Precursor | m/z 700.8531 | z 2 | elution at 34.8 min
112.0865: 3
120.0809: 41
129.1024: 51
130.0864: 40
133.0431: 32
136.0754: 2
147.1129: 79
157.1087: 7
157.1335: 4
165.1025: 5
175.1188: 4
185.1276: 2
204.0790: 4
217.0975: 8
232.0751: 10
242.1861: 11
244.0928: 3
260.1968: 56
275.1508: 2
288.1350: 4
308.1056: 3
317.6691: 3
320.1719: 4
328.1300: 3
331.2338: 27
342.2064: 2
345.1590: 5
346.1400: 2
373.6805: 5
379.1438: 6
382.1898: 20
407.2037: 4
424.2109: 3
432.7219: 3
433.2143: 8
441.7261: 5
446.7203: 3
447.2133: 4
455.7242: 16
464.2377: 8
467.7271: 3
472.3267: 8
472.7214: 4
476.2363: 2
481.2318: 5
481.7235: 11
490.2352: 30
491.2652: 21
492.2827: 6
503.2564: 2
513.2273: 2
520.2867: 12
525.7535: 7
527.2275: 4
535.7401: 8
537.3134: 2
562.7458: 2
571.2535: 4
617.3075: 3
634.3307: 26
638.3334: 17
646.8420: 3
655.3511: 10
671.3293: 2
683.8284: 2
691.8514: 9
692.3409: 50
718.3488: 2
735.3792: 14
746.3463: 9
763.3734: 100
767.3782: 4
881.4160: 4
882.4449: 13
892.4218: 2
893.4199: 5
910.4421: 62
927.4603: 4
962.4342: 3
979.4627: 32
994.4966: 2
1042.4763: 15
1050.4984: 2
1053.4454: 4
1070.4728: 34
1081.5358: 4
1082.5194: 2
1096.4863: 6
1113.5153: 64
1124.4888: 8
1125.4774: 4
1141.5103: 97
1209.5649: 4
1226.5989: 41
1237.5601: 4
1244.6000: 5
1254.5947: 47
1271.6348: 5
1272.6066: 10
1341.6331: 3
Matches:
* RYSLNEFC[Carbamidomethyl]ALK [confident]
Chemical formula: C62H97N17O18S
Theoretical neutral mass: 1399.6918 Da
Precursor mass error: -0.1 ppm
Measured neutral mass: 1399.692 Da
Residues the ladder does not order: none
What each peak is: 112.0865 -> imm(R-NH3), 120.0809 -> imm(F), 129.1024 -> y1-H2O, 130.0864 -> y1-NH3, 133.0431 -> imm(C(cam)), 136.0754 -> imm(Y), 147.1129 -> y1, 157.1335 -> internal AL-CO, 185.1276 -> internal AL, 204.0790 -> internal C[Carbamidomethyl]A-CO, 232.0751 -> internal C[Carbamidomethyl]A, 242.1861 -> y2-H2O, 244.0928 -> internal NE, 260.1968 -> y2, 308.1056 -> internal FC[Carbamidomethyl], 317.6691 -> b5++, 320.1719 -> b2, 331.2338 -> y3, 345.1590 -> internal C[Carbamidomethyl]AL, 373.6805 -> b6-NH3++, 379.1438 -> internal FC[Carbamidomethyl]A, 382.1898 -> b6++, 407.2037 -> b3, 446.7203 -> b7-H2O++, 447.2133 -> b7-NH3++, 455.7242 -> b7++, 491.2652 -> y4, 503.2564 -> b4-NH3, 520.2867 -> b4, 527.2275 -> b8-NH3++, 535.7401 -> b8++, 562.7458 -> b9-NH3++, 571.2535 -> b9++, 617.3075 -> b5-NH3, 634.3307 -> b5, 638.3334 -> y5, 691.8514 -> p-H2O++, 692.3409 -> p-NH3++, 735.3792 -> a6, 746.3463 -> b6-NH3, 763.3734 -> b6, 767.3782 -> y6, 881.4160 -> y7, 882.4449 -> a7, 893.4199 -> b7-NH3, 910.4421 -> b7, 994.4966 -> y8, 1042.4763 -> a8, 1053.4454 -> b8-NH3, 1070.4728 -> b8, 1081.5358 -> y9, 1113.5153 -> a9, 1124.4888 -> b9-NH3, 1141.5103 -> b9, 1226.5989 -> y10-H2O, 1237.5601 -> b10-NH3, 1244.6000 -> y10, 1254.5947 -> b10

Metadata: Sample details: run type: standard. Which fragmentation method? HCD. Origin: chemical peptide synthesis.